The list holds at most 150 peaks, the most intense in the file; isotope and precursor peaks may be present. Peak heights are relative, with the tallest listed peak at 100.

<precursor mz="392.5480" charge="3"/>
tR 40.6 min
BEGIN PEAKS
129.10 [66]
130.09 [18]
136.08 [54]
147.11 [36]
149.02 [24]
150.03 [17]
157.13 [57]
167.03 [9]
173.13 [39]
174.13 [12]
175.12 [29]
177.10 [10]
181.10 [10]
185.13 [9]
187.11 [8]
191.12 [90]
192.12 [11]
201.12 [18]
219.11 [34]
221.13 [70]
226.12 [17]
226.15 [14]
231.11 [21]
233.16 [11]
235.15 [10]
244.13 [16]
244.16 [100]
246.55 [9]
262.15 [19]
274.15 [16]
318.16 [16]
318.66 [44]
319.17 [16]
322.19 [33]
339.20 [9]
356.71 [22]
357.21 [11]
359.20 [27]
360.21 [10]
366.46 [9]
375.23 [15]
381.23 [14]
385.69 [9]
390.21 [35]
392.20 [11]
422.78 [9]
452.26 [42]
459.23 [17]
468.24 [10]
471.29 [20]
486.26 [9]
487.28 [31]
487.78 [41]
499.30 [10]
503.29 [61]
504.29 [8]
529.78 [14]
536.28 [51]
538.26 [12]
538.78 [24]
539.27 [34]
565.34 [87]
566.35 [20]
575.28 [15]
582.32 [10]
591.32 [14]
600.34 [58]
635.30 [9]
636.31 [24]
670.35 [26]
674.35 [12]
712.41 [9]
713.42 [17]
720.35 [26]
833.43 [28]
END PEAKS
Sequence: VDKLESELSR, probability 0.90
PTMs: none | Molecular formula: C49H86N14O19 | Calculated mass: 1174.6194 Da | Backbone bonds with an ion: 8 of 9 | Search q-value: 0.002 | Observed mass: 1174.622 Da | Order not fixed by the main ion series: D2-K3
Matched peaks: {"175.12": "y1", "833.43": "y7", "720.35": "y6", "538.78": "y9^2", "262.15": "y2", "244.13": "y4-NH3^2", "375.23": "y3", "529.78": "y9-H2O^2", "591.32": "y5", "486.26": "y4-H2O", "504.29": "y4", "187.11": "a2"}

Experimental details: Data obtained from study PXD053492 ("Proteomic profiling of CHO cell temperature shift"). Species sampled: Cricetulus griseus. Experimental condition: strain: CHO-K1 (monoclonal antibody producing); material: cells; medium: SFM-II; treatment: 37 °C (no shift). Digestion was done with trypsin. Instrument and fragmentation method: Orbitrap Eclipse, HCD.